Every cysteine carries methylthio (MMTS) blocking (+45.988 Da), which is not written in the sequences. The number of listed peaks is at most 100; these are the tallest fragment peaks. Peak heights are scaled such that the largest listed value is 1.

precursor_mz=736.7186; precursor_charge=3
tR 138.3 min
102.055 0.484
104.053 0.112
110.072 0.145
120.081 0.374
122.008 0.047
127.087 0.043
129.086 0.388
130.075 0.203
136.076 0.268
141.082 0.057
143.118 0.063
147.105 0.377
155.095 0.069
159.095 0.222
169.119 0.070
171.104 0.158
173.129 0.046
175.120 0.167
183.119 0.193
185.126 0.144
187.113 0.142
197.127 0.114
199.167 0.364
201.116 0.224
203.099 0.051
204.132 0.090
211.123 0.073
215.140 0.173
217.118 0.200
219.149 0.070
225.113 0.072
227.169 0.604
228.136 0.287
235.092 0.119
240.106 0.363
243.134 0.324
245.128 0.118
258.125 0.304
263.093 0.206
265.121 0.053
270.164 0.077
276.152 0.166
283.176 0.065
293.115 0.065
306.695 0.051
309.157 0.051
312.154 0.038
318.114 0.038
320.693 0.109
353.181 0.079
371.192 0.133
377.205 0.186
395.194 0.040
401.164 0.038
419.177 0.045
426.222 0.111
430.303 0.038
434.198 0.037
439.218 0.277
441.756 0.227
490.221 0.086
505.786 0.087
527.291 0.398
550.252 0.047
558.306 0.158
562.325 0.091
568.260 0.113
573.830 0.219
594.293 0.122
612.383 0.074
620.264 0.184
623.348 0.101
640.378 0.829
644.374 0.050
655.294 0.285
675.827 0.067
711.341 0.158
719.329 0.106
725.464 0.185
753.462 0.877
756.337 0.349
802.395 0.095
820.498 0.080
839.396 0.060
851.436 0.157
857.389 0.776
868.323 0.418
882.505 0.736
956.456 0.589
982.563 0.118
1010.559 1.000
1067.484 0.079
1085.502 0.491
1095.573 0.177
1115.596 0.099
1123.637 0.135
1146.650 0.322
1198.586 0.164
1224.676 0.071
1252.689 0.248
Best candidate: RIQEIIEQLEVTTSEYEK
Estimated probability: 99%
Next best: none close
Chemical formula: C96H158N24O35
Monoisotopic mass: 2207.1321 Da
Precursor error: +0.8 ppm
Intensity explained: 51%
Organism: Gallus gallus
Measured neutral mass: 2207.134 Da
Residues the ladder does not order: R1-E4, E17-K18
Fragment annotation: 102.06 (imm E); 127.09 (b2-NH3^2); 136.08 (imm Y); 215.14 (int EI-CO); 243.13 (int EI); 265.12 (int EY-CO); 276.15 (y2); 293.12 (int EY); 320.69 (b5^2); 353.18 (int IQE-H2O); 371.19 (int IQE); 419.18 (int TTSE); 439.22 (y3); 441.76 (b7^2); 505.79 (b8^2); 527.29 (b4); 550.25 (y4-H2O); 562.33 (b9^2); 568.26 (y4); 612.38 (a5); 623.35 (b5-NH3); 640.38 (b5); 655.29 (y5); 725.46 (a6); 753.46 (b6); 756.34 (y6); 857.39 (y7); 882.51 (b7); 956.46 (y8); 982.56 (a8); 1010.56 (b8); 1067.48 (y9-H2O); 1085.50 (y9); 1123.64 (b9); 1198.59 (y10); 1252.69 (b10)

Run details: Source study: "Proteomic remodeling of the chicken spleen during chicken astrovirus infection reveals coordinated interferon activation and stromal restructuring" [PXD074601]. Derived from Gallus gallus. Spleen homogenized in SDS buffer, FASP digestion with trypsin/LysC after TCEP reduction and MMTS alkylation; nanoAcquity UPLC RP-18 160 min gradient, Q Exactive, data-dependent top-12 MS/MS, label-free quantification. Conditions of this sample: strain: specific-pathogen-free White Leghorn; material: spleen; time: 4 days post-infection. The enzyme used for digestion was trypsin. Mass spectrometer used: Q Exactive.